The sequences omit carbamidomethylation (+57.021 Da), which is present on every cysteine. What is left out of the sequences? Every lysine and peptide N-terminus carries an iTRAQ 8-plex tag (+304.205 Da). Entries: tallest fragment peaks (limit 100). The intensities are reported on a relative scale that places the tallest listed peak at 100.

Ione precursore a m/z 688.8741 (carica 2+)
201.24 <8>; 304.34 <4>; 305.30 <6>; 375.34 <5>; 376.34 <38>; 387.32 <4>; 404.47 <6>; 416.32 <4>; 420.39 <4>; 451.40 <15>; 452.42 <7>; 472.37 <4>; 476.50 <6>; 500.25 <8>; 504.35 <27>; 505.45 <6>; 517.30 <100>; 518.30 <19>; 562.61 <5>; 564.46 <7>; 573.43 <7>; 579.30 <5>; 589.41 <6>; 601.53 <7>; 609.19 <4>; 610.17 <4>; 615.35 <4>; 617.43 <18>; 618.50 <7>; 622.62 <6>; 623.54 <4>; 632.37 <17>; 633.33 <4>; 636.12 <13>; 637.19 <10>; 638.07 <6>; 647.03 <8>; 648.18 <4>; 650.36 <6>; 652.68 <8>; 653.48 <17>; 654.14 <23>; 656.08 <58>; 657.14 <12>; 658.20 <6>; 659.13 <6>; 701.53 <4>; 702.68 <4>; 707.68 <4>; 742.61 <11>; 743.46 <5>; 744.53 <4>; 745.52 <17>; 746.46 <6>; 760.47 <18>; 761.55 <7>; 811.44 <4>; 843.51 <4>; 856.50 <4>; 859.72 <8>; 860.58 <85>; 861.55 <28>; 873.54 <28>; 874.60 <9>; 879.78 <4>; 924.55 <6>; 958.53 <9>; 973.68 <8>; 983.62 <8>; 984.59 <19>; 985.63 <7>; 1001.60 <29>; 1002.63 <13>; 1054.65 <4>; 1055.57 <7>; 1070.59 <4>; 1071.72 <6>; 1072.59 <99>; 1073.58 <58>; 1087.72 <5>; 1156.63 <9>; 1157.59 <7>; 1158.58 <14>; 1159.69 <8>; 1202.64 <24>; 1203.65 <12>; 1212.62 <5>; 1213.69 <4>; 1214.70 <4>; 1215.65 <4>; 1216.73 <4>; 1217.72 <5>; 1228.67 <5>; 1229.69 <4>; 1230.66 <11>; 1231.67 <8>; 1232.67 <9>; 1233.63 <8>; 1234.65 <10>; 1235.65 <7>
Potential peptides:
- AQLQDLNDR (prob. 0.99)
Mods: only the fixed ones
Formula: C50[13C]7H97N18[15N]O20
Monoisotopic mass: 1375.7362 Da
Mass error: -1.9 ppm
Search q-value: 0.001
From protein: Neurofilament light polypeptide (Nefl, P19527)
Marked peaks: 517.30: y4, 860.58: b5, 376.34: b1, 1001.60: y8, 861.55: b5 isotope, 873.54: y7, 504.35: b2, 1202.64: b8, 518.30: y4 isotope, 984.59: y8-NH3, 617.43: b3, 760.47: y6, 745.52: b4, 632.37: y5, 1002.63: y8 isotope, 1203.65: b8 isotope, 874.60: y7 isotope, 983.62: y8-H2O, 500.25: y4-NH3, 973.68: b6, 761.55: y6 isotope, 618.50: b3 isotope, 985.63: y8-NH3 isotope, 589.41: a3, 505.45: b2 isotope, 746.46: b4 isotope, 1087.72: b7, 843.51: b5-NH3, 633.33: y5 isotope, 615.35: y5-NH3, 856.50: y7-NH3, 1070.59: b7-NH3, 387.32: y3-NH3

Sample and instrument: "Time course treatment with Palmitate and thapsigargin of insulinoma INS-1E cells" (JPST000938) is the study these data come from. Taxon: Rattus rattus. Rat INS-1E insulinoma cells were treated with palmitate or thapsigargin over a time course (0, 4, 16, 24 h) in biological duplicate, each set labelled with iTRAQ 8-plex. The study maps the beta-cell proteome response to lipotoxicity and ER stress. Sample conditions: material: INS-1E insulinoma cells; strain: INS-1E. The protease used was trypsin. Run on LTQ Orbitrap Velos, fragmented with CID. Fragment masses are of low resolution, good to about 0.5 m/z.